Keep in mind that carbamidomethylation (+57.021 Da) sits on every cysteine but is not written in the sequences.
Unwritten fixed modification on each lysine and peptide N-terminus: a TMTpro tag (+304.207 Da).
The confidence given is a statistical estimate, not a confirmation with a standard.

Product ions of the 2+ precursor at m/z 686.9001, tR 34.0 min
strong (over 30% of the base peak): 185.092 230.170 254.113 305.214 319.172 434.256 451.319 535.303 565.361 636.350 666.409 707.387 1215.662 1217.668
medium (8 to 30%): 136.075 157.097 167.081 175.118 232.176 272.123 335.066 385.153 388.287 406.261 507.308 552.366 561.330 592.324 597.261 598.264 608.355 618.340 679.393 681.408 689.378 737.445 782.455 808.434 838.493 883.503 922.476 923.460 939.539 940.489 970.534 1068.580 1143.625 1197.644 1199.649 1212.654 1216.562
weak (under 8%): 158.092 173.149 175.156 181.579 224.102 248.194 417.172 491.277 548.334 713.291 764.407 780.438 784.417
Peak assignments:
434.256: b1
451.319: y1
305.214: whole tag
636.350: b3
707.387: b4
666.409: y3
565.361: y2
535.303: b2
808.434: b5
406.261: a1
737.445: y4
939.539: y6
922.476: b6
679.393: a4
838.493: y5
608.355: a3
618.340: b3-18
689.378: b4-18
507.308: a2
780.438: a5
548.334: y2-17
Suggested sequence: ETTATNK
Match probability: 0.99
Modified residues: only the fixed ones
Chemical formula: C46[13C]14H103N11[15N]4O20
Monoisotopic mass: 1371.7855 Da
Protein match: Proteoglycan 4 (Prg4, Q9JM99)
Protein positions: 285-291
Protein's organism: Mus musculus
Observed mass: 1371.786 Da

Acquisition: The origin of the sample is Mus musculus. Sample conditions: material: chondrocytes; extract: total protein (unenriched); fraction: 12. Proteolysis was carried out with trypsin. Spectra were acquired on Orbitrap Fusion Lumos.